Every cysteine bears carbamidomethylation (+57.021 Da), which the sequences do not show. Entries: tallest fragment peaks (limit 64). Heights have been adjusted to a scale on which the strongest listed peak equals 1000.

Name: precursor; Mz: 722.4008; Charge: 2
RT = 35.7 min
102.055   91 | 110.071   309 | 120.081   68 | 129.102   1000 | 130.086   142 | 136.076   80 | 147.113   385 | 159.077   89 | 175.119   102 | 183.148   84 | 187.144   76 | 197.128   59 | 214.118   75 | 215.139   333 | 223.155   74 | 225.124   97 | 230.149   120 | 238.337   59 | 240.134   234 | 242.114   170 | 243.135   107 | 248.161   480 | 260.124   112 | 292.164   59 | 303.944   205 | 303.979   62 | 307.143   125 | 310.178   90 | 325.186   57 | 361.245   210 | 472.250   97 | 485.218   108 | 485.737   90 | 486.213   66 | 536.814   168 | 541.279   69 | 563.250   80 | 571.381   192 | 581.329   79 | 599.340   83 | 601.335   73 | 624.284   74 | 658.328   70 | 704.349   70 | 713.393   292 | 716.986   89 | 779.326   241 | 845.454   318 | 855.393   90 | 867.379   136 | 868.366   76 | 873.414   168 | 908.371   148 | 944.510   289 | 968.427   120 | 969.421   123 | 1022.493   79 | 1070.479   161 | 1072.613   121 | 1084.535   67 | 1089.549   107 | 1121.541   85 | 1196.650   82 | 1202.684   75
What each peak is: 147.113 -> y1; 248.161 -> y2; 361.245 -> y3; 571.381 -> y5; 845.454 -> y7; 1072.613 -> y9; 536.814 -> y9(2+); 601.335 -> y10(2+); 243.135 -> b2; 599.340 -> b5; 873.414 -> b7; 485.737 -> b8(2+); 129.102 -> y1-18; 130.086 -> y1-17; 230.149 -> y2-18; 225.124 -> b2-18; 581.329 -> b5-18; 102.055 -> a1; 215.139 -> a2; 713.393 -> prec-18(2+); 325.186 -> internal-NPI; 485.218 -> internal-CNPI
Proposed sequence: ELEKVCNPIITK (99%)
Calculated mass: 1442.7803 Da; Mass error: +4.7 ppm; Matched intensity: 50%; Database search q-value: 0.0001; Protein: Heat shock cognate 71 kDa protein (Hspa8, P63017); Location: 598-609; Protein's organism: Mus musculus; Neutral mass: 1442.787 Da; Order not fixed by the main ion series: E1-L2, K4-V5, C6-N7

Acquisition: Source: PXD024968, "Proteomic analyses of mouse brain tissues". The biological material was derived from Mus musculus. Peptides were produced with trypsin as the protease. Measured on Q Exactive HF (HCD).